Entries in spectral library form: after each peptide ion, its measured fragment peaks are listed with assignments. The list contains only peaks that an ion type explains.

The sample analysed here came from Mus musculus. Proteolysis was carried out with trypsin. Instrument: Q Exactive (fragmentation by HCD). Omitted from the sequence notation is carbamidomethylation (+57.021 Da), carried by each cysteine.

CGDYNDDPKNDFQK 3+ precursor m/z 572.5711
120.081(42) immonium F
129.102(91) y1-H2O
130.087(31) y1-NH3
133.043(37) a1
136.076(100) immonium Y
147.113(34) y1
218.059(19) b2
226.154(18) internal PK
230.076(16) internal ND
257.159(9) y2-H2O
258.144(20) y2-NH3
278.113(13) internal YN
333.086(48) b3
422.240(9) y3
438.733(32) y7^2
455.223(23) internal DPKN
602.290(16) internal PKNDF
651.307(39) y5
779.396(16) y6
876.458(43) y7
Chance of being right: 0.99

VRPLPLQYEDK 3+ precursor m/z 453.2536
129.102(15) y1-H2O
130.087(8) y1-NH3
136.076(16) immonium Y
147.113(14) y1
183.150(11) internal PL-CO
211.144(6) internal PL
239.150(13) b2-NH3
256.176(8) b2
262.140(22) y2
282.187(17) b5^2
292.128(4) internal QY
353.231(5) b3
373.171(15) y3-H2O
391.183(6) y3
438.319(26) a4
466.314(100) b4
554.246(18) y4
648.452(18) a6
664.292(8) y5-H2O
665.277(17) y5-NH3
676.449(13) b6
682.302(5) y5
Chance of being right: 0.99

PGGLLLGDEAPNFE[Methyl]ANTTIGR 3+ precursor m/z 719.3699
120.081(100) immonium F
158.092(9) y1-NH3
175.119(35) y1
212.103(63) b3
215.139(23) internal TI
228.134(13) internal GGL
232.140(9) y2
297.191(27) a4
325.186(42) b4
345.224(14) y3
359.169(18) internal PNF
410.276(17) a5
438.272(32) b5
446.271(22) y4
547.321(28) y5
551.354(18) b6
644.344(8) y6-NH3
661.365(39) y6
715.377(16) y7-NH3
723.408(19) b8
732.400(77) y7
875.463(45) y8
923.479(25) b10
1022.515(27) y9
1136.566(14) y10
1233.615(17) y11
Chance of being right: 0.90